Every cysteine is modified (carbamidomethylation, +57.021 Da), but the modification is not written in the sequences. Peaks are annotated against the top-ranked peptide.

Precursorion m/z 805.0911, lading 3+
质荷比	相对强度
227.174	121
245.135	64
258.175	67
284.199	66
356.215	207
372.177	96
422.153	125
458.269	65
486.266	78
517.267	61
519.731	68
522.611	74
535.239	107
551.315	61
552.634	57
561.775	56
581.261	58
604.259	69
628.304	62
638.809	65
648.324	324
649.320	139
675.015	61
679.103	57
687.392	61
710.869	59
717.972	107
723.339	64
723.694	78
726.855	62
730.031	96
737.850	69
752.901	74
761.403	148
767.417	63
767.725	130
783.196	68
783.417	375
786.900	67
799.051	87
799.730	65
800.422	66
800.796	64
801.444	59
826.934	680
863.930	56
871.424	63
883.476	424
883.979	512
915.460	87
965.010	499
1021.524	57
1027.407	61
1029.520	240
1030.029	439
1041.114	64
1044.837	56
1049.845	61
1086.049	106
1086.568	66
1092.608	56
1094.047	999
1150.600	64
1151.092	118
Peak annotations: 551.315 (y4), 783.417 (y12²⁺), 826.934 (y13²⁺), 883.476 (y14²⁺), 965.010 (y15²⁺), 1029.520 (y16²⁺), 1094.047 (y17²⁺), 1150.600 (y18²⁺), 227.174 (b2), 356.215 (b3), 648.324 (b5), 761.403 (b6), 649.320 (y5-NH3), 372.177 (int(IEE)), 422.153 (int(EEY)), 535.239 (int(IEEY)), 883.979 (y14²⁺ 13C), 1030.029 (y16²⁺ 13C), 1151.092 (y18²⁺ 13C)
Potential peptides:
1) IIEEYISPIIYYLHDKFEK (0.90)
Elemental formula: C117H173N23O32; Monoisotopic mass: 2412.2617 Da; Precursor mass error: -4.2 ppm; Bond coverage: 8 of 18; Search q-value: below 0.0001; Neutral mass: 2412.251 Da

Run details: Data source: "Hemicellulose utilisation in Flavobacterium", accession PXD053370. Sample: Flavobacterium sp. F52. Conditions of this sample: strain: DSM2064 (UW101); material: whole cells; medium: minimal A medium with xyloglucan. Digestion enzyme: trypsin. For these measurements the instrument was Orbitrap Fusion.